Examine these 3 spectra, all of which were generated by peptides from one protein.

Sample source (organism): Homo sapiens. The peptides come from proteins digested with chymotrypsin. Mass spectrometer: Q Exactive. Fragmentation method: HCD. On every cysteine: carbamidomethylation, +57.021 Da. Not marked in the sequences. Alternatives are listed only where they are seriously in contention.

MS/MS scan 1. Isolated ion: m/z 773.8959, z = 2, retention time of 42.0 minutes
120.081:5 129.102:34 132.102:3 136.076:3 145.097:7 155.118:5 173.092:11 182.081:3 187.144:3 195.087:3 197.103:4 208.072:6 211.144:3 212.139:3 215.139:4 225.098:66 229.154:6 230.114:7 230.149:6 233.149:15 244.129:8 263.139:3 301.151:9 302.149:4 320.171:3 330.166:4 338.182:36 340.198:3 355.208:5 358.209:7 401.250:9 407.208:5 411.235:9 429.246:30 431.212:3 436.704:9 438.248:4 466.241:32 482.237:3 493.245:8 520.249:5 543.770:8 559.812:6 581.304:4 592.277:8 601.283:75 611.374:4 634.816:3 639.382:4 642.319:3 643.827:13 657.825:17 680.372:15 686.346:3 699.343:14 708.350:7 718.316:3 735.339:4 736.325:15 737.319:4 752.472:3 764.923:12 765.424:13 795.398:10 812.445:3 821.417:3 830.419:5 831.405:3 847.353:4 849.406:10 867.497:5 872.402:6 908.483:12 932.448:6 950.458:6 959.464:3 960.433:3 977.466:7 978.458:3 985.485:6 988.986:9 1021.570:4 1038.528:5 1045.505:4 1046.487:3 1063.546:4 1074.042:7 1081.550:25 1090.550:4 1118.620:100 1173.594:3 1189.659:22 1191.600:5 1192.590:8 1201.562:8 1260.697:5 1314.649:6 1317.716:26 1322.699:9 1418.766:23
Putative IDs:
* SHLQPGDHLTDITL (very high)
Fragment matches: y1 (132.102), y2 (233.149), y7 (812.445), y10 (1081.550), y12 (1322.699), b2 (225.098), b3 (338.182), b4 (466.241), b7 (735.339), b8 (872.402), b8^2 (436.704), b9 (985.485), b9^2 (493.245), b10^2 (543.770), b11 (1201.562), b11^2 (601.283), b12 (1314.649), b12^2 (657.825), b13^2 (708.350), y2-H2O (215.139), y10-H2O (1063.546), y11-H2O (1191.600), y11-NH3 (1192.590), b3-H2O (320.171), b7-NH3 (718.316), b11-H2O^2 (592.277), b13-H2O^2 (699.343), a2 (197.103), a4 (438.248), LTD internal (330.166), TDIT internal (431.212), PGDHL internal (520.249)

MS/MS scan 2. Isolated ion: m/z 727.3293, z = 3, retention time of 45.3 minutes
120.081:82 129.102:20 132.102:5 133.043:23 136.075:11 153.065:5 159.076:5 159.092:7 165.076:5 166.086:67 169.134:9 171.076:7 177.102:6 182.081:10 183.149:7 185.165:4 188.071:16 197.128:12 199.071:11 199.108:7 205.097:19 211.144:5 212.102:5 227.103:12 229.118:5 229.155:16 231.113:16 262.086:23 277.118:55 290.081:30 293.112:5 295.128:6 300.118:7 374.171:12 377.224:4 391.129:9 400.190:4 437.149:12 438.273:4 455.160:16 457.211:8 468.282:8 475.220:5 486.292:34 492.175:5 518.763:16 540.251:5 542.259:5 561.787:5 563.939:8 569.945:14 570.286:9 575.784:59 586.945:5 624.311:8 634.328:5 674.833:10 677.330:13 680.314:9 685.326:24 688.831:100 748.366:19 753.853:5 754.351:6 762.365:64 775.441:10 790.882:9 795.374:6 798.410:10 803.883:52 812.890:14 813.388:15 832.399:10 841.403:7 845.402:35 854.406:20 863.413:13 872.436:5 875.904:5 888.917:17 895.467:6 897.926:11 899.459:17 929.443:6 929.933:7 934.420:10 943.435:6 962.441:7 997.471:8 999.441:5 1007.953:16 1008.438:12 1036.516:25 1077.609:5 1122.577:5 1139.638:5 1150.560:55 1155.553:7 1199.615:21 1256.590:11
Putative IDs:
* RNEGIDLTHNPEFTTCEF (very high)
Fragment matches: y1 (166.086), y2 (295.128), y3 (455.160), b3 (400.190), b4 (457.211), b6 (685.326), b7 (798.410), b8 (899.459), b9 (1036.516), b9^2 (518.763), b10 (1150.560), b10^2 (575.784), b11^2 (624.311), b12^2 (688.831), b13^2 (762.365), b14^2 (812.890), b15^2 (863.413), b16^2 (943.435), b17^2 (1007.953), y2-H2O (277.118), y3-H2O (437.149), b12-NH3^2 (680.314), b13-NH3^2 (753.853), b14-H2O^2 (803.883), b15-H2O^2 (854.406), b16-H2O^2 (934.420), b17-NH3^2 (999.441), PE-CO internal (199.108), NP internal (212.102), PE internal (227.103), ID internal (229.118), TC internal (262.086), CE internal (290.081), PEF internal (374.171), TCE internal (391.129), PEFT internal (475.220), TTCE internal (492.175), Imm-F (120.081), Imm-C(cam) (133.043), b13-NH3^2 13C (754.351), b14^2 13C (813.388)

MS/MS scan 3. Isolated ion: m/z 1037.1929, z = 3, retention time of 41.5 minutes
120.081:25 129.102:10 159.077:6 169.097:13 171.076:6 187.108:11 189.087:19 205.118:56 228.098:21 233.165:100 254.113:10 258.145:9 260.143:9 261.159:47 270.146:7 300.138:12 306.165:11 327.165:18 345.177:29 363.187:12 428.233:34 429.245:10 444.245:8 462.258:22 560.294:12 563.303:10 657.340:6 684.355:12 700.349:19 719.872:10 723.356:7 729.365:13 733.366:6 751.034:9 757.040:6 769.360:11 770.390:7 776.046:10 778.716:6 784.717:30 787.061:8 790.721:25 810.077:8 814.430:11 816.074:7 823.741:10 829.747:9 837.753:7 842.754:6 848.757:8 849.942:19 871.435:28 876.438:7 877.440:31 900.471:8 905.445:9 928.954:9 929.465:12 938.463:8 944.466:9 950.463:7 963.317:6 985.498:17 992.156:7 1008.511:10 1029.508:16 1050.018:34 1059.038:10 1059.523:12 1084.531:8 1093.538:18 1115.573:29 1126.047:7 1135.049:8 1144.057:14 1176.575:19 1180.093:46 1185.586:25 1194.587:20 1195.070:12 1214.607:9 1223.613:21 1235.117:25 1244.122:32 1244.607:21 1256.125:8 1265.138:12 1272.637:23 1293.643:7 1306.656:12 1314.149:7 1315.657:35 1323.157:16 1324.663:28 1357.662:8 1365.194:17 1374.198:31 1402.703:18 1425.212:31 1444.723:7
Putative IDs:
* LFPAMKPEDKKENVATTDTLESTTVGTSV (very high)
Fragment matches: y2 (205.118), y3 (306.165), y4 (363.187), y5 (462.258), y6 (563.303), y27^2 (1425.212), b2 (261.159), b4 (429.245), b5 (560.294), b9 (1029.508), b14^2 (814.430), b15^2 (849.942), b16^2 (900.471), b18^2 (1008.511), b19^2 (1059.038), b20^2 (1115.573), b21^2 (1180.093), b22^2 (1223.613), b24^2 (1324.663), b25^2 (1374.198), b26^2 (1402.703), y2-H2O (187.108), y4-H2O (345.177), y5-H2O (444.245), y8-H2O (733.366), b19-H2O^2 (1050.018), b22-H2O^2 (1214.607), b23-H2O^2 (1265.138), b24-H2O^2 (1315.657), b25-H2O^2 (1365.194), b27-NH3^2 (1444.723), a2 (233.165), GT internal (159.077), PA internal (169.097), ST-H2O internal (171.076), ST internal (189.087), KE internal (258.145), MK internal (260.143), PAM internal (300.138), PAMK internal (428.233), Imm-F (120.081)

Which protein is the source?
Lysine--tRNA ligase (KARS1, Q15046).

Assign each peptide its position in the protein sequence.
SHLQPGDHLTDITL (113-126), RNEGIDLTHNPEFTTCEF (323-340), LFPAMKPEDKKENVATTDTLESTTVGTSV (569-597).

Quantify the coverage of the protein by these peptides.
The peptides include 61 of the 597 residues of the protein (10%).